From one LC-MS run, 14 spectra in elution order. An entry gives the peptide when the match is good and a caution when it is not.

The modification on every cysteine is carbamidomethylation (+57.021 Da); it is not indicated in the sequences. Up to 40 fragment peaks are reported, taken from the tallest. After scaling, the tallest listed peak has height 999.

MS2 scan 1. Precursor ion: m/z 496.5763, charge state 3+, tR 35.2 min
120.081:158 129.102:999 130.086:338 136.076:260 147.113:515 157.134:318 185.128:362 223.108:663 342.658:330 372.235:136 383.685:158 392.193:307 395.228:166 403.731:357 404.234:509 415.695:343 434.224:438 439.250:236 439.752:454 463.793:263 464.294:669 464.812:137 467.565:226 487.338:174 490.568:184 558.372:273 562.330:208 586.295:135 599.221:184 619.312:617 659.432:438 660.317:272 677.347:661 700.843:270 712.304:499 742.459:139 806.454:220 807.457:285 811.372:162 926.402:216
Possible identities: unidentified

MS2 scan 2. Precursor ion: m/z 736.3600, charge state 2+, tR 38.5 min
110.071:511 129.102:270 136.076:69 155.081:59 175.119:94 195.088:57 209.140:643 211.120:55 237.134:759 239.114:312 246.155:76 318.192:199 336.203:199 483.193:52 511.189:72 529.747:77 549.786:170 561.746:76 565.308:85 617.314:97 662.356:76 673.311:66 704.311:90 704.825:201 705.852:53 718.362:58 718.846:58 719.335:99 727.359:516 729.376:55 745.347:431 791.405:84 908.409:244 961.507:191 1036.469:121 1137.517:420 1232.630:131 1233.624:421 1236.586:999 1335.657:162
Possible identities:
1. TINGEMVSTSGTFK [outside chance]
Ion assignments: 129.102 is y1-18 | 727.359 is y7 | 745.347 is b7
Likely interfering peptide: HVVTQYPGSEEAR/2 at m/z 736.86, with 175.119 is y1 | 237.134 is b2 | 246.155 is y2 | 336.203 is b3 | 565.308 is b5 | 908.409 is y8 | 1036.469 is y9 | 1137.517 is y10 | 1236.586 is y11 | 1335.657 is y12

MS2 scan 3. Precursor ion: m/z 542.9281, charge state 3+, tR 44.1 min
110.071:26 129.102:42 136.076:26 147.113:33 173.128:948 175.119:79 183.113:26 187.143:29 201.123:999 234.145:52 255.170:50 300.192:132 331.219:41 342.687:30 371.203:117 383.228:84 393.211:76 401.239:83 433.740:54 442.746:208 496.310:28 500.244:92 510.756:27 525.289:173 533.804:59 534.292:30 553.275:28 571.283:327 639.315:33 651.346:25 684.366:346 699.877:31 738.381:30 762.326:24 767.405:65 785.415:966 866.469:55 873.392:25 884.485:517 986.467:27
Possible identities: unassigned
Several fragments fit a peptide of similar m/z: SLVTIAEHSK/2 at m/z 542.80, with 147.113 is y1 | 201.123 is b2 | 234.145 is y2 | 300.192 is b3 | 371.203 is y3 | 401.239 is b4 | 500.244 is y4 | 571.283 is y5 | 684.366 is y6 | 785.415 is y7 | 884.485 is y8

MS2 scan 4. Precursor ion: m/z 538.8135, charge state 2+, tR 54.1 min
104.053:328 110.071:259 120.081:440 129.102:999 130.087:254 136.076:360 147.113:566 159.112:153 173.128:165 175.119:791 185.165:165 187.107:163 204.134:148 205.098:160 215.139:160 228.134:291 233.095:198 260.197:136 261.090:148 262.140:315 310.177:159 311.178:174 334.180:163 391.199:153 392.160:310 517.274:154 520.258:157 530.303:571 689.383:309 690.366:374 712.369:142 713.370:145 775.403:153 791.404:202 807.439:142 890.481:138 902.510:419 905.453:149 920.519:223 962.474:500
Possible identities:
1. RLALYGIDR [uncertain]
Ion assignments: 136.076 is imm Y | 175.119 is y1 | 530.303 is precursor-17^2 | 807.439 is y7 | 902.510 is b8 | 920.519 is y8

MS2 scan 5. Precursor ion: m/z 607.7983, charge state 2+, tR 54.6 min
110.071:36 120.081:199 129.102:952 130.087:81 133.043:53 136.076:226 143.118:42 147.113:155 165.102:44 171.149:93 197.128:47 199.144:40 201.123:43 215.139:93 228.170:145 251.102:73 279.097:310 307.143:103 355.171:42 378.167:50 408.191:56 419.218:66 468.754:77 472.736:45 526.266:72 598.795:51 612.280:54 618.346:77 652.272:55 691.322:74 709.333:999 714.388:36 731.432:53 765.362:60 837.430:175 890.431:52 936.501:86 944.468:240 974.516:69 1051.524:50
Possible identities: unidentified

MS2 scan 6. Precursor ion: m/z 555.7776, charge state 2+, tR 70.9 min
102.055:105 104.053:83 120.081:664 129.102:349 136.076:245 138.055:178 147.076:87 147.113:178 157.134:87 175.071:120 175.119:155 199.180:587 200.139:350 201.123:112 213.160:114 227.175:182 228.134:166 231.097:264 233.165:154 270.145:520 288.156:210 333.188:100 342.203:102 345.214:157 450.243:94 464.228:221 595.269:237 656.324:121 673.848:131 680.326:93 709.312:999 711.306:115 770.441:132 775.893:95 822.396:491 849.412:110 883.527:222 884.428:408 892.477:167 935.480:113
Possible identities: unassigned
Several fragments fit a peptide of similar m/z: SSLINMMTGR/2 at m/z 555.28, with 175.071 is b2 | 175.119 is y1 | 288.156 is b3 | 333.188 is y3 | 464.228 is y4 | 595.269 is y5 | 709.312 is y6 | 822.396 is y7 | 935.480 is y8

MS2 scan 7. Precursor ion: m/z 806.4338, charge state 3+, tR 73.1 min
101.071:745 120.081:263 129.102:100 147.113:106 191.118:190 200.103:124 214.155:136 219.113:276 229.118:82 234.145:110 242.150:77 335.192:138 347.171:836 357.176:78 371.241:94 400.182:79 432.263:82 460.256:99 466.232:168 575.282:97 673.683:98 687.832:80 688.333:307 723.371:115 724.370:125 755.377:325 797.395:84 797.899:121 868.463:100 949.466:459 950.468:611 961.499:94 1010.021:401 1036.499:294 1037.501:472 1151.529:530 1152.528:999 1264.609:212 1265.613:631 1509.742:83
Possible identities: none found
Several fragments fit a peptide of similar m/z: FAQIDSPESGIMTSK/2 at m/z 805.89, with 147.113 is y1 | 219.113 is b2 | 234.145 is y2 | 335.192 is y3 | 347.171 is b3 | 460.256 is b4 | 466.232 is y4 | 575.282 is b5 | 723.371 is y7 | 949.466 is y9 | 1036.499 is y10 | 1151.529 is y11 | 1264.609 is y12

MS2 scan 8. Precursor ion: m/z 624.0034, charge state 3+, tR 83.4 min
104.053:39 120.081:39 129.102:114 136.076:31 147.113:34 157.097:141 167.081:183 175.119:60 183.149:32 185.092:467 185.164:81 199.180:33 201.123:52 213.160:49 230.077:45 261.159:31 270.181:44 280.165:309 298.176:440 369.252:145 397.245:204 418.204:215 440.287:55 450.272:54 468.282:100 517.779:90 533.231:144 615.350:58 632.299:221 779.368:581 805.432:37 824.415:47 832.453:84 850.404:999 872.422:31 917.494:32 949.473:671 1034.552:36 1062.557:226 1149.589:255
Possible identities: no reliable match

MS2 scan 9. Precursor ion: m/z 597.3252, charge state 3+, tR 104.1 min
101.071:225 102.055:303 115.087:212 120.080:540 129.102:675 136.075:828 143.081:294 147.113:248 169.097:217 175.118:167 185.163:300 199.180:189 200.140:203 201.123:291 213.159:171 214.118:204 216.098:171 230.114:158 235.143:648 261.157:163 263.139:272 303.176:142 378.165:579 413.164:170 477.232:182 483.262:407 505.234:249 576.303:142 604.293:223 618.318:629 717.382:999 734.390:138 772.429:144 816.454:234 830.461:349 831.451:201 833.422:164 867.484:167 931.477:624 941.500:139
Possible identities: not identified
Several fragments fit a peptide of similar m/z: VYDVVISDGAR/2 at m/z 597.31, with 175.118 is y1 | 263.139 is b2 | 303.176 is y3 | 378.165 is b3 | 477.232 is b4 | 505.234 is y5 | 576.303 is b5 | 618.318 is y6 | 816.454 is y8

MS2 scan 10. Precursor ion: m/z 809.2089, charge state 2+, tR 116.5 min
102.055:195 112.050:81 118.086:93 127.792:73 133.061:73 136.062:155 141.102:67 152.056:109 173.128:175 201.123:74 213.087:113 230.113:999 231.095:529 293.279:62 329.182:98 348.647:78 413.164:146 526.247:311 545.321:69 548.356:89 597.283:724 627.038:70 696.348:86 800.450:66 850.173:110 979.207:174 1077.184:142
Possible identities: no confident match

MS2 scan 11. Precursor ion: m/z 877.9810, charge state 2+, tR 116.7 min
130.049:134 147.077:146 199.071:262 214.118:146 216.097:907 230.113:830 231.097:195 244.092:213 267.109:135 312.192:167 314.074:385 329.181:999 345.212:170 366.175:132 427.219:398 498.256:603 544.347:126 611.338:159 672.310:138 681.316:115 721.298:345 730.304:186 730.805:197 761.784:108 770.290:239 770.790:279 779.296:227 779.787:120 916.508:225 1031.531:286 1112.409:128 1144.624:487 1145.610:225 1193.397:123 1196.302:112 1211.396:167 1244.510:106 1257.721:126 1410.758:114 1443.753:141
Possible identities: no reliable match

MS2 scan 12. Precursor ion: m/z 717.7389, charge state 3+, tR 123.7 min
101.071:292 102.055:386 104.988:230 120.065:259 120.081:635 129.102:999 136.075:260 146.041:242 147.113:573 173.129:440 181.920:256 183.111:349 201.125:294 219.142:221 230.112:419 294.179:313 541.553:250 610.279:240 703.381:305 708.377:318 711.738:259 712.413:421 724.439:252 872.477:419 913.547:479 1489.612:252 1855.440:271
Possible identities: not identified

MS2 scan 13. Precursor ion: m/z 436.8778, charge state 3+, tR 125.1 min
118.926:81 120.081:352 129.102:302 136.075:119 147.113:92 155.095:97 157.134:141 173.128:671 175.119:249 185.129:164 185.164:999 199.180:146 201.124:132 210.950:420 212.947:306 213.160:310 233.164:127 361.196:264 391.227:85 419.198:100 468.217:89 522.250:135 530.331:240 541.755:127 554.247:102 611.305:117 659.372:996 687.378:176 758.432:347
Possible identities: unidentified

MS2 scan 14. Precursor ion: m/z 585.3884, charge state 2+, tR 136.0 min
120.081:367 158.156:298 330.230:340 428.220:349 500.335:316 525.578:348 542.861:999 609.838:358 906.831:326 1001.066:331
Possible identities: unknown

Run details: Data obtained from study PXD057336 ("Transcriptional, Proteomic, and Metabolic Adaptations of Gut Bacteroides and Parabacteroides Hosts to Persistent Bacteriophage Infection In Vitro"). Digestion enzyme: trypsin. The instrument was Orbitrap Exploris 480, and the fragmentation method was HCD.